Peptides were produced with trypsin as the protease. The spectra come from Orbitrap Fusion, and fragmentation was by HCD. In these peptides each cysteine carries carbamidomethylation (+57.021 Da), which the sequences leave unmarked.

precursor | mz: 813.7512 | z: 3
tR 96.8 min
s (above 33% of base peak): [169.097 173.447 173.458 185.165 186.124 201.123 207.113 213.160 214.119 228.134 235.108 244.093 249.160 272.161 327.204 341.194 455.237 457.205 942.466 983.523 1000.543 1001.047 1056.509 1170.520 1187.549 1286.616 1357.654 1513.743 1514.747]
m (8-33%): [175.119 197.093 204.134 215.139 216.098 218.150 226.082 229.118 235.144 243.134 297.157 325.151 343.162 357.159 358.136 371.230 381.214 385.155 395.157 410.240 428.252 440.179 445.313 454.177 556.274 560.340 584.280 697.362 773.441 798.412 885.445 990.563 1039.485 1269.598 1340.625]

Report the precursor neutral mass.
2438.232 Da, where the mass equals 3 times (m/z − 1.00728).

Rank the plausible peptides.
VNENVTGLVGVAVMNGSTLENHGK [99%]

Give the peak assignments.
[(204.134, "y2"), (341.194, "y3"), (455.237, "y4"), (584.280, "y5"), (697.362, "y6"), (798.412, "y7"), (885.445, "y8"), (942.466, "y9"), (1056.509, "y10"), (1187.549, "y11"), (1286.616, "y12"), (1357.654, "y13"), (1513.743, "y15"), (214.119, "b2"), (343.162, "b3"), (457.205, "b4"), (556.274, "b5"), (983.523, "b10"), (1039.485, "y10-NH3"), (1170.520, "y11-NH3"), (1269.598, "y12-NH3"), (1340.625, "y13-NH3"), (197.093, "b2-NH3"), (325.151, "b3-H2O"), (440.179, "b4-NH3"), (186.124, "a2"), (185.165, "internal-LV-CO"), (201.123, "internal-VT"), (213.160, "internal-LV"), (215.139, "internal-TL"), (216.098, "internal-NE-CO"), (226.082, "internal-NE-H2O"), (228.134, "internal-GVA"), (243.134, "internal-LE"), (244.093, "internal-NE"), (272.161, "internal-TGL"), (327.204, "internal-GLVG"), (358.136, "internal-NEN"), (371.230, "internal-VTGL"), (1514.747, "y15+i")]

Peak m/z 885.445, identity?
Identity of m/z 885.445: y8 - the last 8 residues (STLENHGK), charge 1+.

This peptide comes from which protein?
Outer membrane autotransporter barrel domain protein (HMPREF0397_0489, D5RBA4), residues 3171 to 3194.